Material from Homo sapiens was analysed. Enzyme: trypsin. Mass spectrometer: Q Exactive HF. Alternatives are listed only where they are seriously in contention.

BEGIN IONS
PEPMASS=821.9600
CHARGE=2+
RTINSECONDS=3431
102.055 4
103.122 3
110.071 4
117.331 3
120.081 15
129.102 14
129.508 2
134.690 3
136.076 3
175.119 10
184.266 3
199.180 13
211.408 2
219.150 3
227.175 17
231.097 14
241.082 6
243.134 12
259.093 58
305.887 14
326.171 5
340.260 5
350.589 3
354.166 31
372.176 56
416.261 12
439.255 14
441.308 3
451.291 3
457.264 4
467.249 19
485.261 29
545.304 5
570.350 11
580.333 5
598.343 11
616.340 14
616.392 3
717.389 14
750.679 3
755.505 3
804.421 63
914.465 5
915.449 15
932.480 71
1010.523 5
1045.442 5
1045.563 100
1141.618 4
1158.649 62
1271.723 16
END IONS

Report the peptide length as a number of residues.
14 residues in total.

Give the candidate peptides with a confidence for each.
EELLLLQSTAEQLR, probability 90%

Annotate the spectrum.
a1 102.055
y1 175.119
LL-28 internal 199.180
LL internal 227.175
a2 231.097
b2-18 241.082
EL internal 243.134
b2 259.093
LLL internal 340.260
b3-18 354.166
b3 372.176
y3 416.261
a4 457.264
b4-18 467.249
b4 485.261
y4 545.304
a5 570.350
b5-18 580.333
b5 598.343
y5 616.340
y6 717.389
y7 804.421
y8-18 914.465
y8-17 915.449
y8 932.480
y9 1045.563
y10-17 1141.618
y10 1158.649
y11 1271.723